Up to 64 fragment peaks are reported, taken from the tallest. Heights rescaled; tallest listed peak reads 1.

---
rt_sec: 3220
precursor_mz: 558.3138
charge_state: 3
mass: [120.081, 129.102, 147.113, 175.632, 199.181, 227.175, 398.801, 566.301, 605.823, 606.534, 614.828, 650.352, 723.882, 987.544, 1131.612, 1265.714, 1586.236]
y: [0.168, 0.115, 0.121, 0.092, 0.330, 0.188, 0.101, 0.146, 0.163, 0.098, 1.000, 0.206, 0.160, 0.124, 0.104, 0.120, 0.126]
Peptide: ILFAPGSEEAIERLK
Match probability: 90%
Molecular formula: C76H125N19O23
Calculated mass: 1671.9196 Da
Precursor mass error: -0.0 ppm
Intensity explained: 84%
Bonds covered: 6 of 14
Ion assignments: 614.828 (y11++), 199.181 (a2), 650.352 (y12++), 227.175 (b2), 120.081 (imm(F)), 605.823 (y11-H2O++), 723.882 (y13++), 566.301 (y10++), 987.544 (y8), 147.113 (y1), 129.102 (y1-H2O), 1131.612 (y10)

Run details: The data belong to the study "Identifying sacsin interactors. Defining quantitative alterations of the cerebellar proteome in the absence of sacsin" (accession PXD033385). The study covers Homo sapiens and Mus musculus. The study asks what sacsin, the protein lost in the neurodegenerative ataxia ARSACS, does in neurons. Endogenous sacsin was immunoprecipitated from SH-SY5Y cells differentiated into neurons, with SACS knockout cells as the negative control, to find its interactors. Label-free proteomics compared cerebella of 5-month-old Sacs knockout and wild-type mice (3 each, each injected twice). Sample details: strain: C57BL/6; material: cerebellum; genotype: Sacs knockout; extract: whole tissue lysate (8 M urea); method: Orbitrap Exploris 480. Protease: trypsin. Frag. method: HCD.